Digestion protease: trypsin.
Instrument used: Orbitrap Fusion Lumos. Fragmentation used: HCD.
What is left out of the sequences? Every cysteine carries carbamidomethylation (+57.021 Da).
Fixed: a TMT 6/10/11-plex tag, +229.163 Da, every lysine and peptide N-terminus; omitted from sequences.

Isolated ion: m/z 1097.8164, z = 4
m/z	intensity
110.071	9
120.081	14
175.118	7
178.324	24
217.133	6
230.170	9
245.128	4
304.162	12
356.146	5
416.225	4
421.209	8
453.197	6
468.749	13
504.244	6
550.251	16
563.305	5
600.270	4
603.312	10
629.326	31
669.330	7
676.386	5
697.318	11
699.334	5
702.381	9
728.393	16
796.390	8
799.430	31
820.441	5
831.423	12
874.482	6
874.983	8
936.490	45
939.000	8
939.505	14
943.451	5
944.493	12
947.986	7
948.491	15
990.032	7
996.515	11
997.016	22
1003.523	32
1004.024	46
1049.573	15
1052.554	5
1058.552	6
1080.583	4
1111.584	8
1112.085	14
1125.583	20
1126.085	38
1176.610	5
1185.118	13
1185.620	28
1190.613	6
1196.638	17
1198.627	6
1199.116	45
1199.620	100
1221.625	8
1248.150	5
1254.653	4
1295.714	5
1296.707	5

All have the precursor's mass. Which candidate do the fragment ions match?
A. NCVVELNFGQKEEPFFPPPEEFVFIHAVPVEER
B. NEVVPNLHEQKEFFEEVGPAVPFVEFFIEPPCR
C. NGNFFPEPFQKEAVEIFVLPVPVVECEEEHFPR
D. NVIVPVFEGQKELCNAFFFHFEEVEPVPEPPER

NCVVELNFGQKEEPFFPPPEEFVFIHAVPVEER, labeled A. Ion matches (b and y): 22 for A, 1 for B, 2 for C and 3 for D.

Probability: 0.99
Peak annotations:
110.071,H immonium
120.081,F immonium
175.118,y1
217.133,int(PF-CO)
230.170,intact tag
245.128,int(PF)
304.162,y2
356.146,int(EEP)
421.209,int(PPPE)
453.197,int(PPEE)
468.749,y8^2
504.244,b2
550.251,int(PPPEE)
600.270,int(PPEEF)
603.312,b3
629.326,y5
697.318,int(PPPEEF)
699.334,int(PPEEFV)
702.381,b4
728.393,y6
799.430,y7
831.423,b5
874.482,b11^2
874.983,b11^2 13C
936.490,y8
939.000,b12^2
939.505,b12^2 13C
947.986,y16^2
948.491,y16^2 13C
996.515,y17^2
997.016,y17^2 13C
1003.523,b13^2
1004.024,b13^2 13C
1049.573,y9
1058.552,b7
1125.583,b15^2
1126.085,b15^2 13C
1190.613,b16-NH3^2
1196.638,y10
1199.116,b16^2
1199.620,b16^2 13C
1295.714,y11
1296.707,y11 13C